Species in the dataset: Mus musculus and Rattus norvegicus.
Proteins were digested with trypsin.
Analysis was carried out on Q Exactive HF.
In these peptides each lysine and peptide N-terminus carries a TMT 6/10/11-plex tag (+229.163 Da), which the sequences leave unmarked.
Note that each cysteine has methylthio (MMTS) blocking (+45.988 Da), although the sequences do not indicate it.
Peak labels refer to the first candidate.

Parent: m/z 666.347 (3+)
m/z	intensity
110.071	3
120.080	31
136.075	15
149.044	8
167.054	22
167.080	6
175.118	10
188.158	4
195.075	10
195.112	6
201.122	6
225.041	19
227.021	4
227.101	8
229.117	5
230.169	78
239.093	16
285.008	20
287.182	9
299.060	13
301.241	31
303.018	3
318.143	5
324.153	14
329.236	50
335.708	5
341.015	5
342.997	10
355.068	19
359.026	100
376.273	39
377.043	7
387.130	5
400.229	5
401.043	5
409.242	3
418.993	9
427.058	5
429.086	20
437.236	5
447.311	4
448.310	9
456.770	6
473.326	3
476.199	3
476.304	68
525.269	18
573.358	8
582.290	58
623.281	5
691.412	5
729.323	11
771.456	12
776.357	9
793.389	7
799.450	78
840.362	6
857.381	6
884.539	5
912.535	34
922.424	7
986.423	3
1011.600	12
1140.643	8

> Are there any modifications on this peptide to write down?
Yes: oxidation on M10.

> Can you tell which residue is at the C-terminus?
Lysine [K].

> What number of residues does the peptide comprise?
Length: 13 residues.

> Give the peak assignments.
[(376.273, "y1 +K"), (525.269, "y2 +C"), (582.290, "y3 +G"), (729.323, "y4 +M[+15.9949]"), (857.381, "y5 +Q"), (986.423, "y6 +E"), (329.236, "b1 +V"), (476.304, "b2 +F"), (573.358, "b3 +P"), (799.450, "b5 +PE"), (912.535, "b6 +I"), (1011.600, "b7 +V"), (1140.643, "b8 +E"), (793.389, "y5-CH4SO"), (840.362, "y5-NH3"), (922.424, "y6-CH4SO"), (301.241, "a1"), (448.310, "a2"), (771.456, "a5"), (884.539, "a6"), (195.112, "PP internal"), (201.122, "VE-CO internal"), (227.101, "PE internal"), (229.117, "VE internal"), (324.153, "PPE internal"), (437.236, "PPEI internal"), (120.080, "immonium F"), (230.169, "whole tag")]

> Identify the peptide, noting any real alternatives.
VFPPEIVEQM[+15.9949]GCK
Certainty: 99%

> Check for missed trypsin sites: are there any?
Zero.

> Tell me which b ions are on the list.
b1, b2, b3, b5, b6, b7 and b8.

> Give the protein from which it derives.
Vesicle-fusing ATPase (Nsf, P46460, Mus musculus), residues 239 to 251; the same sequence is also encoded elsewhere (other genes: 1).

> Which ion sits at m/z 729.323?
m/z 729.323 corresponds to y4, i.e. the last 4 residues (MGCK), charge 1+.